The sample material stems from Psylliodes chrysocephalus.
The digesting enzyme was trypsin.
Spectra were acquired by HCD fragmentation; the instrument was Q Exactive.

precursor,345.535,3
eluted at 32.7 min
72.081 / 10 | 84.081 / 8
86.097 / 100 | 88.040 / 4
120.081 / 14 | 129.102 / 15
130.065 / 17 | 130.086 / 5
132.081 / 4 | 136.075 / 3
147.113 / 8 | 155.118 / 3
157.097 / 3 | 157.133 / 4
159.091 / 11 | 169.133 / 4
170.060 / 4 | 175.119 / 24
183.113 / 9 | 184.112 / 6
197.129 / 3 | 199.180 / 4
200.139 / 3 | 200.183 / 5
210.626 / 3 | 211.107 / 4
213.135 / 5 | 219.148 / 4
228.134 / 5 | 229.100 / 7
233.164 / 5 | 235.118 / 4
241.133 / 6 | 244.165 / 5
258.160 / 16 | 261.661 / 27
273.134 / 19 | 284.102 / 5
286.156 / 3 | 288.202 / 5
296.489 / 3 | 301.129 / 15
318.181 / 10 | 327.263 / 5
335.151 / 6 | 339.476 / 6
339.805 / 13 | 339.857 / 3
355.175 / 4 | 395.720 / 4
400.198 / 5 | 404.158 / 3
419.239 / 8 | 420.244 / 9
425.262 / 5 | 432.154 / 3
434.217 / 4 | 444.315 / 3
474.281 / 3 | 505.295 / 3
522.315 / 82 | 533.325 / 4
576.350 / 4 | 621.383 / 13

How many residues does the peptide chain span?
It has 8 residues.

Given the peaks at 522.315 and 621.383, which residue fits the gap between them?
Between the peaks lies a gap of 99.068, matching valine (V), for which the residue mass is 99.068.

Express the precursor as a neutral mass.
1033.583 Da, i.e. (m/z − 1.00728) × 3.

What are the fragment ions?
72.081 -> imm V, 86.097 -> imm L/I, 159.091 -> imm W, 169.133 -> int. VP-CO, 175.119 -> y(1), 197.129 -> int. VP, 200.139 -> a(2), 211.107 -> b(2)-NH3, 213.135 -> y(3)++, 228.134 -> b(2), 235.118 -> int. PH, 258.160 -> int. WV-CO, 261.661 -> y(4)++, 273.134 -> int. NW-CO, 286.156 -> int. WV, 288.202 -> y(2), 301.129 -> int. NW, 339.857 -> precursor-NH3+++, 395.720 -> y(6)-NH3++, 400.198 -> int. NWV, 425.262 -> y(3), 522.315 -> y(4), 621.383 -> y(5)

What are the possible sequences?
LNWVPHIR (very high)